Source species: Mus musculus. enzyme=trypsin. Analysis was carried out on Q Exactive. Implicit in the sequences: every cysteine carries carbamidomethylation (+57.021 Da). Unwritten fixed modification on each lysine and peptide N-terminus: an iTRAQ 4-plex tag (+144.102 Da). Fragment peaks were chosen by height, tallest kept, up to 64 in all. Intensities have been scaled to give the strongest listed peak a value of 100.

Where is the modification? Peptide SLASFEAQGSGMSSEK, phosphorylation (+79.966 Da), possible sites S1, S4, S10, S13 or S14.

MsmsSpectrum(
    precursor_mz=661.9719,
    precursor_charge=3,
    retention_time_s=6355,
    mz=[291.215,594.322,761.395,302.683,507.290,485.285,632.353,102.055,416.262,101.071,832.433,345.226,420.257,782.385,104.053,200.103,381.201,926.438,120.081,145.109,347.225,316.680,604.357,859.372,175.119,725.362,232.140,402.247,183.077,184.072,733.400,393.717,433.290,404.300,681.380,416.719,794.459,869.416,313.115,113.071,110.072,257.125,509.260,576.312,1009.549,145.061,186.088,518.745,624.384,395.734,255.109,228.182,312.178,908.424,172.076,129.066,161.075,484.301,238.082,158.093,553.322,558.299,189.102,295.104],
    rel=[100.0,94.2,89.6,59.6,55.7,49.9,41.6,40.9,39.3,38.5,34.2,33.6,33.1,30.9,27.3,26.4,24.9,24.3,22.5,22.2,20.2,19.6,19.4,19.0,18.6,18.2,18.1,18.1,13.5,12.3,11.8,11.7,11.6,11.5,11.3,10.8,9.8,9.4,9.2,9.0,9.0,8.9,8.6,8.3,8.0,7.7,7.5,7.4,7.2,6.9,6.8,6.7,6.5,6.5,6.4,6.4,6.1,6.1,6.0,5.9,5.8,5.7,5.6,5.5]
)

On the basis of b(1) at 232.140, b(2) at 345.226 and b(3) at 416.262, the site that fits is S4, not S1. There is a fit between b(6) at 859.372, y(7) at 869.416 and y(8) at 926.438 and S4, and none between b(6) at 859.372, y(7) at 869.416 and y(8) at 926.438 and S10. A fit to y(4) at 594.322, y(6) at 782.385 and y(8) at 926.438 is obtained with S4 and not with S13. The site turns out to be S4: SLAS(+79.97)FEAQGSGMSSEK.

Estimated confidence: 99%
Marked peaks:
  101.071 imm(Q)
  102.055 imm(E)
  104.053 imm(M)
  120.081 imm(F)
  145.061 int(GS)
  145.109 tag ion
  158.093 int(QG-CO)
  186.088 int(QG)
  200.103 int(AQ)
  232.140 b(1)
  257.125 int(AQG)
  291.215 y(1)
  345.226 b(2)
  402.247 y(2)-H2O
  416.262 b(3)
  420.257 y(2)
  485.285 b(4)-H3PO4
  507.290 y(3)
  518.745 y(9)-H2O(2+)
  576.312 y(4)-H2O
  594.322 y(4)
  632.353 b(5)-H3PO4
  725.362 y(5)
  761.395 b(6)-H3PO4
  782.385 y(6)
  832.433 b(7)-H3PO4
  859.372 b(6)
  869.416 y(7)
  908.424 y(8)-H2O
  926.438 y(8)